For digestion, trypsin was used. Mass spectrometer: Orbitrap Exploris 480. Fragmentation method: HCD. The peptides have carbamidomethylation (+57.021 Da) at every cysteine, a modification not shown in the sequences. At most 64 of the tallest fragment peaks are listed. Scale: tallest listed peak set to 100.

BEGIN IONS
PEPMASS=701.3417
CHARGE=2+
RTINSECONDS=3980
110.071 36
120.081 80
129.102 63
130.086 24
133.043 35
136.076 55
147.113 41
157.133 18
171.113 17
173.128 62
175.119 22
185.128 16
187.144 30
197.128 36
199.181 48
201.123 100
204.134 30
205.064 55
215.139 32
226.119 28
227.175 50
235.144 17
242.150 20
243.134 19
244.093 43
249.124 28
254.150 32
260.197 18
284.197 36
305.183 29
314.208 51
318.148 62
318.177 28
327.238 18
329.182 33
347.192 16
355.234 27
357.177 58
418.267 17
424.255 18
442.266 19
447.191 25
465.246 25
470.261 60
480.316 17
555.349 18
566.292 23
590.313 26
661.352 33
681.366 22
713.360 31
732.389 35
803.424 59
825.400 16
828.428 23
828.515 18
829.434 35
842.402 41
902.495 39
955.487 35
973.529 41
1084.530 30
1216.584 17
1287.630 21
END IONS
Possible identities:
* M[+15.9949]GLEIEFTFNGK [99%]
Elemental formula: C63H96N14O20S | Mass error: +3.0 ppm | Bond coverage: 10 of 11 | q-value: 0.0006
Annotation:
immonium F	120.081
y1-H2O	129.102
y1-NH3	130.086
y1	147.113
y2	204.134
b2	205.064
b3-CH4SO	254.150
b3	318.148
y3	318.177
b4	447.191
y4	465.246
y5	566.292
y6	713.360
y7	842.402
y8	955.487
y9	1084.530